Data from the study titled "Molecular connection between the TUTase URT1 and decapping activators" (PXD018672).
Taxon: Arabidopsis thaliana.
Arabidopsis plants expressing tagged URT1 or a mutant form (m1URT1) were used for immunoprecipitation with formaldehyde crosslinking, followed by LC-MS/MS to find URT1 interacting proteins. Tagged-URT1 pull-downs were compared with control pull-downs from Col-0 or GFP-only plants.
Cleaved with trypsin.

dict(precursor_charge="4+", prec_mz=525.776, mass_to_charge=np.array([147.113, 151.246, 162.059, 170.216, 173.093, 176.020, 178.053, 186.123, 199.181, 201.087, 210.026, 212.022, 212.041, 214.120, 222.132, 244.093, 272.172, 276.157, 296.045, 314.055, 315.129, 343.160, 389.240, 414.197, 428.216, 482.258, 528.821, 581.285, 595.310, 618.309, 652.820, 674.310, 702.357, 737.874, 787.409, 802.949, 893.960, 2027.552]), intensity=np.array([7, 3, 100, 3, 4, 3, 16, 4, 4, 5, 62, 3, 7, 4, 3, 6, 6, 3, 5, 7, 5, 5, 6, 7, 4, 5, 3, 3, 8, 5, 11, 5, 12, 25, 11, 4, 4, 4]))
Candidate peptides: {"IAENVVAVDGEKEKGGDLEK": "almost certain"}
Elemental formula: C89H150N24O34
Matched intensity: 30%
Backbone bonds with an ion: 11 of 19
Peak labels:
  147.11 y1+
  276.16 y2+
  389.24 y3+
  618.31 y6+
  595.31 y11++
  652.82 y12++
  702.36 y13++
  737.87 y14++
  787.41 y15++
  893.96 y17++
  428.22 b4+
  315.13 int(AEN)
  343.16 int(ENV)
  414.20 int(AENV)